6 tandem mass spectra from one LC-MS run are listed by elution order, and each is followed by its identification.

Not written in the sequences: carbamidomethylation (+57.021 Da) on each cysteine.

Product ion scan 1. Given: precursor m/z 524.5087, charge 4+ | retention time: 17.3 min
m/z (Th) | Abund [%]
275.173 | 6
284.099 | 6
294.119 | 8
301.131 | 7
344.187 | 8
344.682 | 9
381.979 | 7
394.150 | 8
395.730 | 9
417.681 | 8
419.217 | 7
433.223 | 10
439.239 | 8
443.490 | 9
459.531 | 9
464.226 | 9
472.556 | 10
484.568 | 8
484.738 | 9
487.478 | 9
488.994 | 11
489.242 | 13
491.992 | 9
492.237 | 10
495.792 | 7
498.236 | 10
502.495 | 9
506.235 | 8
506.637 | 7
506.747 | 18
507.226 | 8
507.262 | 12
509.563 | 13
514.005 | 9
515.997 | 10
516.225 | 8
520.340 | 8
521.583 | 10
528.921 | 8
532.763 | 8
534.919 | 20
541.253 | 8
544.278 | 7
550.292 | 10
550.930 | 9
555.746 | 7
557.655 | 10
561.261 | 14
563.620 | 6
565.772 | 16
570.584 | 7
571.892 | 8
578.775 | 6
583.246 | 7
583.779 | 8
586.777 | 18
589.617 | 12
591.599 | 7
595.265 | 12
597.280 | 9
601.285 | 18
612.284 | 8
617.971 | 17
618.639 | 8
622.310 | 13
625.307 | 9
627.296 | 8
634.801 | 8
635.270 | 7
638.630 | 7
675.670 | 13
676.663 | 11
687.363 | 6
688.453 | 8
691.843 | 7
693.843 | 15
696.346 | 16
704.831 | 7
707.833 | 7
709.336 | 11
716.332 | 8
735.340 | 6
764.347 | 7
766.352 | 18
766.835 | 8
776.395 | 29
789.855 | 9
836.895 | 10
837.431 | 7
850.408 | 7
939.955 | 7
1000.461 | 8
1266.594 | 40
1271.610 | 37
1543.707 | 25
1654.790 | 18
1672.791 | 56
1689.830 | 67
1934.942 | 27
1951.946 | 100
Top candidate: AATYHVDRSGNVHHQFQK (90%)
Mods: none | Molecular formula: C91H135N31O27 | Order not shown by the fragments: V6-N11, Q15-F16, Q17-K18
Annotated peaks:
* 275.173 = y2
* 344.187 = y5^2
* 488.994 = y16^4
* 489.242 = y16^4 M+1
* 492.237 = b9-H2O^2
* 550.292 = y4
* 563.620 = y14^3
* 586.777 = b11^2
* 617.971 = y15^3
* 625.307 = b6-H2O
* 627.296 = b12-H2O^2
* 687.363 = y5
* 704.831 = b13^2
* 776.395 = y13^2
* 1271.610 = b12
* 1934.942 = y16-H2O

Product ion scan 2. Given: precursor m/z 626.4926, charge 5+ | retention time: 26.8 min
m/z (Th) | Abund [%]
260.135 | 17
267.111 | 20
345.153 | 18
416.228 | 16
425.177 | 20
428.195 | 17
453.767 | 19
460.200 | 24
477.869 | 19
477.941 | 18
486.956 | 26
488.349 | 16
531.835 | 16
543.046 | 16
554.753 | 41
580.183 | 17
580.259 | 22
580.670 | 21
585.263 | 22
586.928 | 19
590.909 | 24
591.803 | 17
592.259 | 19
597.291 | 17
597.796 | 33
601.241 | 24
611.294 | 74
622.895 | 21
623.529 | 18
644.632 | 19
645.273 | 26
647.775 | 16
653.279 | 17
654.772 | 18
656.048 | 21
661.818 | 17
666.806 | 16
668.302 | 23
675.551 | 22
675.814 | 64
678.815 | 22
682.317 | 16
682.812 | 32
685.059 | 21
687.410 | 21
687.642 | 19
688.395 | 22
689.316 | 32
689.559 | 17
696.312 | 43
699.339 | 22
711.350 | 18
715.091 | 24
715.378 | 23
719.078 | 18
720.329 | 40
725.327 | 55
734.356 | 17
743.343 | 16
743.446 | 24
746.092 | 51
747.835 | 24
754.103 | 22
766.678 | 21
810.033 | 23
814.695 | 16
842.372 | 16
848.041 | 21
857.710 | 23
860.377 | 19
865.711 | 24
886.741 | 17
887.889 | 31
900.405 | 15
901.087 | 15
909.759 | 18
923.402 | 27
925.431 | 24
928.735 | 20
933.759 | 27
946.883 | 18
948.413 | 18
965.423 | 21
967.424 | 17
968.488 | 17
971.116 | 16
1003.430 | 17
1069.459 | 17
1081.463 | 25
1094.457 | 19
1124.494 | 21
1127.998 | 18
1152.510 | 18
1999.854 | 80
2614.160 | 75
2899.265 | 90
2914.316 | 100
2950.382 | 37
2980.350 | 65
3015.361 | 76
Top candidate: LTWASHEKMHEGDEGPGHHHKPGLGEGTP (90%)
Mods: none | Molecular formula: C135H198N42O43S | Protein: Protein S100-A9 (S100A9, P06702) | Taxon: Homo sapiens | Order not shown by the fragments: W3-E7, K8-M9, G12-H18, H19-L24, G25-P29
Annotated peaks:
* 460.200 = y5
* 611.294 = b10^2
* 622.895 = prec-H2O^5
* 666.806 = b11-H2O^2
* 675.814 = b11^2
* 682.317 = y20^3
* 923.402 = b17-NH3^2
* 1152.510 = y22^2
* 1999.854 = b18
* 2914.316 = y27
* 3015.361 = y28

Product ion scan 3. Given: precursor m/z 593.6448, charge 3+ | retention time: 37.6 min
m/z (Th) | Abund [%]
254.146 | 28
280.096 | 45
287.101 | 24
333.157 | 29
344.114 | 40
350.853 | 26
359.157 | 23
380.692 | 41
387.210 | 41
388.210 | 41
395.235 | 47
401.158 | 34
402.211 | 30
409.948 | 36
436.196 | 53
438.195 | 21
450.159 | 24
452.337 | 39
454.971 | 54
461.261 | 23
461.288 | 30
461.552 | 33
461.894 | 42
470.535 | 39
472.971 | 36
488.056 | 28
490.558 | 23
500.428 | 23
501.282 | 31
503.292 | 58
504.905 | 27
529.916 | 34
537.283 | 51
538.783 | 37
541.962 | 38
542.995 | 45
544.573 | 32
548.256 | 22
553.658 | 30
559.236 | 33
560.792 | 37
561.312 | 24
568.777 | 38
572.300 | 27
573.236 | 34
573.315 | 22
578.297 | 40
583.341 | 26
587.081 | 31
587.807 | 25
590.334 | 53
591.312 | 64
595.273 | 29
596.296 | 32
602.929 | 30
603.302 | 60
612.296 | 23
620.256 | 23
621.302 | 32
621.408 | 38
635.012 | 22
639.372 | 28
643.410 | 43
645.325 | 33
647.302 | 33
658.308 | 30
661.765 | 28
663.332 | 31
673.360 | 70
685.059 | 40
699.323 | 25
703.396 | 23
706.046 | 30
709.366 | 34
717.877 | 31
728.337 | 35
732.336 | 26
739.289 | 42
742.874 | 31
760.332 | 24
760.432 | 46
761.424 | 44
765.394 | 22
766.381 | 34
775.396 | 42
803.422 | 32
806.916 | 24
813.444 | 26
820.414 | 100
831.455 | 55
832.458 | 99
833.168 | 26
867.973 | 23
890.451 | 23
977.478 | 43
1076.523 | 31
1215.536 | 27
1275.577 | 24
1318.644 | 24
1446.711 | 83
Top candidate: IHPLETEQAGLESNLK (90%)
Mods: none | Molecular formula: C77H127N21O27 | Protein: Cytoplasmic dynein 2 heavy chain 1 (DYNC2H1, Q8NCM8) | Taxon: Homo sapiens | Order not shown by the fragments: I1-L4, T6-E7, L11-E12, S13-K16
Annotated peaks:
* 461.288 = b4
* 538.783 = b10^2
* 572.300 = y5-H2O
* 590.334 = b5
* 673.360 = b6-H2O
* 703.396 = y6
* 760.432 = y7
* 813.444 = y8-H2O
* 820.414 = b7
* 831.455 = y8
* 1076.523 = b10
* 1318.644 = b12

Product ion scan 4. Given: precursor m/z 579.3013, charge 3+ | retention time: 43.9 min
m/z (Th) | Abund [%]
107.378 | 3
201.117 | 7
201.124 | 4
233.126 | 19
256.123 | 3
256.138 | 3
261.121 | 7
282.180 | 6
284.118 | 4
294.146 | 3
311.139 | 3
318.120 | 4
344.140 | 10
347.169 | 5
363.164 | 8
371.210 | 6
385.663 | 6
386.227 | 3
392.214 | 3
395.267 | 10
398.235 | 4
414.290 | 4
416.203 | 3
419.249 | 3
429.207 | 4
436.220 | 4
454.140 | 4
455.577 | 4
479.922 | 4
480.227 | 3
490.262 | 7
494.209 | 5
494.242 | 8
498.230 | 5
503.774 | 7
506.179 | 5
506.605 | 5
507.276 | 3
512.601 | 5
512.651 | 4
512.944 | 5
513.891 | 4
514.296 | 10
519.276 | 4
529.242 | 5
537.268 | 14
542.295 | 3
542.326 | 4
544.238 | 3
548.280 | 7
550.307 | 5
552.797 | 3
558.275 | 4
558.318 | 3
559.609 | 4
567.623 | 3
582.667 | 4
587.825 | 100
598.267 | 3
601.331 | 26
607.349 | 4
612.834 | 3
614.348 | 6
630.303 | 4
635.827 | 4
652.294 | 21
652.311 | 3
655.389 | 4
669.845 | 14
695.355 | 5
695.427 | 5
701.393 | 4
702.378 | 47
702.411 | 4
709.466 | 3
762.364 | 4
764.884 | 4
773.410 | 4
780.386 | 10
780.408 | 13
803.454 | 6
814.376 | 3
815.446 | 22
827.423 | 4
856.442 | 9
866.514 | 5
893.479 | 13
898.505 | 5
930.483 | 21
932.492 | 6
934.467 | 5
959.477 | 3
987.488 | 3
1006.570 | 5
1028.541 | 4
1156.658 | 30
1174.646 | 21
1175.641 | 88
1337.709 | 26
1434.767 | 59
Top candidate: EATPYPALIKDTAMSK (99%)
Mods: none | Molecular formula: C77H126N18O25S | Protein: Insulin-degrading enzyme (IDE, P14735) | Taxon: Homo sapiens | Order not shown by the fragments: E1-T3, P6-L8, A13-K16
Annotated peaks:
* 282.180 = int. PAL
* 347.169 = y3-H2O
* 395.267 = int. PALI
* 436.220 = y4
* 537.268 = y5
* 542.295 = int. PYPAL
* 544.238 = b5-H2O
* 587.825 = y11^2
* 652.294 = y6
* 780.386 = y7
* 893.479 = y8
* 1174.646 = y11
* 1337.709 = y12
* 1434.767 = y13

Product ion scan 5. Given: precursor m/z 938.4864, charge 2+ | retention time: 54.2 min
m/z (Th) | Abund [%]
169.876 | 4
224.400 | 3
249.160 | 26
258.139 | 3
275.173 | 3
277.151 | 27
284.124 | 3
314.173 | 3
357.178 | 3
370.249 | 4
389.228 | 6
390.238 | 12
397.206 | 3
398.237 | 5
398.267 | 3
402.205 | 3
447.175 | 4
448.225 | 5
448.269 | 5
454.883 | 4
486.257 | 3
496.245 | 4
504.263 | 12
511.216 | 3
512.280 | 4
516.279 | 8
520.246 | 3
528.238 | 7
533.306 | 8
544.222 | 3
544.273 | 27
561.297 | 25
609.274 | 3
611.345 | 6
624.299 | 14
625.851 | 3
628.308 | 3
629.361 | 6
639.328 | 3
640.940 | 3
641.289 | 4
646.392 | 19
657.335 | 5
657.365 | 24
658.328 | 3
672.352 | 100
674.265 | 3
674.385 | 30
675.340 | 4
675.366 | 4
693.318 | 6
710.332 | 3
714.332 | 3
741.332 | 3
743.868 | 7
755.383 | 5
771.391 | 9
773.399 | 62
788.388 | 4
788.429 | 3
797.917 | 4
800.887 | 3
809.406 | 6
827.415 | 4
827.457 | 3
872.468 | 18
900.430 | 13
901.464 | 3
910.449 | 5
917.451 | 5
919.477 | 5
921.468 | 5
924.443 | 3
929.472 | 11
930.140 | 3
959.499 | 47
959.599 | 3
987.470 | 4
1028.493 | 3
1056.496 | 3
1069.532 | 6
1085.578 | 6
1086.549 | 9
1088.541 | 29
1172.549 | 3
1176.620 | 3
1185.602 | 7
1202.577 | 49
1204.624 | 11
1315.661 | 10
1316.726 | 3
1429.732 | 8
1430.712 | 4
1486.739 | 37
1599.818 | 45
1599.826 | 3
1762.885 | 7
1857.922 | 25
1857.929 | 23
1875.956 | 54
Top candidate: LYIGNLNESVTPADLEK (99%)
Mods: none | Molecular formula: C83H134N20O29 | Protein: Insulin-like growth factor 2 mRNA-binding protein 1 (IGF2BP1, Q9NZI8) | Taxon: Homo sapiens | Order not shown by the fragments: P12-A13, D14-K17
Annotated peaks:
* 249.160 = a2
* 258.139 = y2-H2O
* 277.151 = b2
* 284.124 = int. PAD
* 357.178 = int. LNE
* 390.238 = b3
* 397.206 = int. PADL
* 398.237 = int. IGNL
* 486.257 = y4-H2O
* 504.263 = y4
* 533.306 = a5
* 544.273 = b5-NH3
* 561.297 = b5
* 646.392 = a6
* 657.365 = b6-NH3
* 658.328 = y12^2
* 672.352 = y6
* 674.385 = b6
* 743.868 = y14^2
* 755.383 = y7-H2O
* 771.391 = b7-NH3
* 773.399 = y7
* 788.429 = b7
* 872.468 = y8
* 900.430 = b8-NH3
* 917.451 = b8
* 929.472 = prec-H2O^2
* 959.499 = y9
* 987.470 = b9-NH3
* 1085.578 = b10-H2O
* 1086.549 = b10-NH3
* 1088.541 = y10
* 1176.620 = a11
* 1202.577 = y11
* 1204.624 = b11
* 1315.661 = y12
* 1429.732 = y13
* 1486.739 = y14
* 1599.826 = y15
* 1762.885 = y16
* 1875.956 = prec

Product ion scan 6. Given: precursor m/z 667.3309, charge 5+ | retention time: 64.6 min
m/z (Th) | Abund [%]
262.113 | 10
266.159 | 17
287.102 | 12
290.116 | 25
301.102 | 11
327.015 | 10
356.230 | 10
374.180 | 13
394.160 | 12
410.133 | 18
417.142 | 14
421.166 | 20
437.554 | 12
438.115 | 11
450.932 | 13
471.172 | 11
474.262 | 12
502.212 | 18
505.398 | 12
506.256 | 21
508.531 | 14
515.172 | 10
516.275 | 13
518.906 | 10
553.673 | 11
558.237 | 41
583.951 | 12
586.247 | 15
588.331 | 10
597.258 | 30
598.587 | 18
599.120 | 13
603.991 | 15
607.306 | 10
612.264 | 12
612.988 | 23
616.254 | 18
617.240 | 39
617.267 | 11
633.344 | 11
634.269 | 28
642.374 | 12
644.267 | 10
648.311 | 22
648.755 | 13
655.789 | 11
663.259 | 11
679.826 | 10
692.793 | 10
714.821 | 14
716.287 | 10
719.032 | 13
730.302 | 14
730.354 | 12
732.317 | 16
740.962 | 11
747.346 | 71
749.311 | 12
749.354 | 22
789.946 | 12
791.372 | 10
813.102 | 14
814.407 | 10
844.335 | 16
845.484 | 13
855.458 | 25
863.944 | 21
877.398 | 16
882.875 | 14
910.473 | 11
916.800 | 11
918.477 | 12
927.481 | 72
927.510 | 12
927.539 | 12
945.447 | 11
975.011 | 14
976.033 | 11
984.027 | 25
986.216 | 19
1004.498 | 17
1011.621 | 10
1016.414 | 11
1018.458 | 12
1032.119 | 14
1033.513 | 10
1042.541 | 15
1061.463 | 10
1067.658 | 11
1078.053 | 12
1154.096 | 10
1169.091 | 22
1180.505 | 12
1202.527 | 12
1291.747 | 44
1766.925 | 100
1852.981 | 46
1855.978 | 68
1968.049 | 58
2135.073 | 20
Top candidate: TMGMVNIFNGDADLSGMTWSHGLSVSKVLHK (90%)
Mods: none | Molecular formula: C145H230N40O44S3 | Protein: Serpin B4 (SERPINB4, P48594) | Taxon: Homo sapiens | Order not shown by the fragments: T1-G3, M4-N6, F8-D11, A12-D13, T18-W19, S20-H21, G22-V25, S26-K31
Annotated peaks:
* 266.159 = y2-H2O
* 290.116 = b3
* 356.230 = y6^2
* 502.212 = b5-H2O
* 616.254 = b6-H2O
* 617.240 = b6-NH3
* 634.269 = b6
* 747.346 = b7
* 789.946 = y14^2
* 855.458 = y15^2
* 877.398 = b8-NH3
* 918.477 = y17-H2O^2
* 927.481 = y17^2
* 975.011 = y18-H2O^2
* 984.027 = y18^2
* 1067.658 = y10
* 1154.096 = y22-H2O^2
* 1180.505 = b11
* 1291.747 = y12
* 1766.925 = y16
* 2135.073 = y20-H2O

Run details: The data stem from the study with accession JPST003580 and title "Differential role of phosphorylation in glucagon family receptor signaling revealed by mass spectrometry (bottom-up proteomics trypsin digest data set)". The biological source of the sample is Homo sapiens. The study asks which C-terminal tail residues of glucagon-family class B1 GPCRs (GCGR, GIPR, GLP-1R) become phosphorylated after agonist stimulation. In this bottom-up dataset, HEK293-derived cells transiently expressing FLAG-tagged GCGR or GIPR were stimulated for 10 min with 1 µM native peptide agonist or DMSO vehicle. In a further GCGR experiment, cells were treated with a biotinylated agonist or antagonist and the receptor was enriched on streptavidin. Receptors were immunoprecipitated or enriched and digested with trypsin for phosphopeptide quantification. Experimental condition: strain: FreeStyle 293-F; material: cells; treatment: vehicle (DMSO); time: 10 min. Digestion protease: trypsin.